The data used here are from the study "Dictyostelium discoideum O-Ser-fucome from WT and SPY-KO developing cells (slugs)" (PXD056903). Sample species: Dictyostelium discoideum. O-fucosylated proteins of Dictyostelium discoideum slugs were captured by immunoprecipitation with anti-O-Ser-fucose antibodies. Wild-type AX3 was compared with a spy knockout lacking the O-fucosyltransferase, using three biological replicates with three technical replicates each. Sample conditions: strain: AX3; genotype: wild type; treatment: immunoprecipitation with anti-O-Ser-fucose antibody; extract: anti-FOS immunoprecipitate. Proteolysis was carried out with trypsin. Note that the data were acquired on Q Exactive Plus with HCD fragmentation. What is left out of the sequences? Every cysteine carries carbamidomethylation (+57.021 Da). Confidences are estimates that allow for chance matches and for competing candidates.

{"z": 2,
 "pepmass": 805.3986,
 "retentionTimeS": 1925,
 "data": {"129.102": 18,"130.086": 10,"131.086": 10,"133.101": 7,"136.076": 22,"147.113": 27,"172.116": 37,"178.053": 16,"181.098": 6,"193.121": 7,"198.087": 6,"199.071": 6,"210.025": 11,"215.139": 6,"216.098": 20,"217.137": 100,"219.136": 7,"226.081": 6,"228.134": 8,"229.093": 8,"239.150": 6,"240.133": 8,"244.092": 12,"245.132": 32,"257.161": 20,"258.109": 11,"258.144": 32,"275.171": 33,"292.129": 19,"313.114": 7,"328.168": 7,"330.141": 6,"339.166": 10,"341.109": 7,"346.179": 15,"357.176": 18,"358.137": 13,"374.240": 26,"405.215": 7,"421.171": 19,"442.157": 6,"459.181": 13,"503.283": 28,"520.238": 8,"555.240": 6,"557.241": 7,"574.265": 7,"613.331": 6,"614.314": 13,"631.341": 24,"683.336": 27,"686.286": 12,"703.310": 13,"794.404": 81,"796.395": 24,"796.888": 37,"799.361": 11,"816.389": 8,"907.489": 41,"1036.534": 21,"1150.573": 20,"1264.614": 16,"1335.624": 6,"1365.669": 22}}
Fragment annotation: y1-H2O = 129.102 | y1-NH3 = 130.086 | Y immonium = 136.076 | y1 = 147.113 | int(TN-H2O) = 198.087 | int(LT) = 215.139 | int(TN) = 216.098 | a2 = 217.137 | int(NE-H2O) = 226.081 | int(VQ) = 228.134 | int(NN) = 229.093 | int(NE) = 244.092 | b2 = 245.132 | y2-H2O = 257.161 | int(QE) = 258.109 | y2-NH3 = 258.144 | y2 = 275.171 | int(YQ) = 292.129 | b3-H2O = 328.168 | int(TNN) = 330.141 | int(NEI-H2O) = 339.166 | b3 = 346.179 | int(NEI) = 357.176 | int(NNE) = 358.137 | y3 = 374.240 | int(IYQ) = 405.215 | int(YQE) = 421.171 | int(TNNE) = 459.181 | y4 = 503.283 | int(NEIY) = 520.238 | b5-NH3 = 557.241 | b5 = 574.265 | y5-H2O = 613.331 | y5-NH3 = 614.314 | y5 = 631.341 | y11++ = 683.336 | b6-NH3 = 686.286 | b6 = 703.310 | y6 = 794.404 | prec-H2O++ = 796.395 | prec-NH3++ = 796.888 | b7-NH3 = 799.361 | b7 = 816.389 | y7 = 907.489 | y8 = 1036.534 | y9 = 1150.573 | y10 = 1264.614 | b11 = 1335.624 | y11 = 1365.669
Candidate: MLTNNEIYQEVQK
Match confidence: near certain
Elemental formula: C69H112N18O24S
Cleavages seen: 11 of 12
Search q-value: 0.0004
Measured neutral mass: 1608.783 Da